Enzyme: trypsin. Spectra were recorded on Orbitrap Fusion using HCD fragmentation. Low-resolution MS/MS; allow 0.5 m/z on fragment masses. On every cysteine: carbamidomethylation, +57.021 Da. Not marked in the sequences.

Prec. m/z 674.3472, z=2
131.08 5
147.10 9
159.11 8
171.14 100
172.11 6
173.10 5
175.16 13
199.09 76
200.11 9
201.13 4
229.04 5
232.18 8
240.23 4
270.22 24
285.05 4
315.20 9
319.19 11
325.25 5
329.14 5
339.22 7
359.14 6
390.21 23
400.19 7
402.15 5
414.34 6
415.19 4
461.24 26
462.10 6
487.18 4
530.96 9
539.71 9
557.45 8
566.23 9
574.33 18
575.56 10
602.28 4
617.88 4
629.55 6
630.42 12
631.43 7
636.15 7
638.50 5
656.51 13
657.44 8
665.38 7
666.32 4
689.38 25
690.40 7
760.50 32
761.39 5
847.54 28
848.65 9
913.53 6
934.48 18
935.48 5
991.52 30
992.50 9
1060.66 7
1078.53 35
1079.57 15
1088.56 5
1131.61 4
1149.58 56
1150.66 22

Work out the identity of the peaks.
175.16 → y1
232.18 → y2
319.19 → y3
390.21 → y4
461.24 → y5
574.33 → y6
689.38 → y7
760.50 → y8
847.54 → y9
934.48 → y10
991.52 → y11
1078.53 → y12
539.71 → y12^2+
1149.58 → y13
199.09 → b2
270.22 → b3
414.34 → b5
1060.66 → y12-H2O
530.96 → y12-H2O^2+
1131.61 → y13-H2O
339.22 → b4-H2O
171.14 → a2
1088.56 → a13
665.38 → parent-H2O^2+
462.10 → y5 13C
690.40 → y7 13C
761.39 → y8 13C
848.65 → y9 13C
935.48 → y10 13C
992.50 → y11 13C
1079.57 → y12 13C
1150.66 → y13 13C

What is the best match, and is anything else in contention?
VVASGSSADLAASGR, probability 99%

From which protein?
ABC transporter ATP-binding protein (KEC54_19215, A0AAX3WD22), residues 224 to 238; number of other genes with the same peptide: 1.

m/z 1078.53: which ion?
It is y12 at m/z 1078.53: the last 12 residues (SGSSADLAASGR), charge 1+.

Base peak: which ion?
m/z: 171.14 | Ion: a2 | Description: the first 2 residues (VV), charge 1+, minus CO

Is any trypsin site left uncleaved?
No site was missed.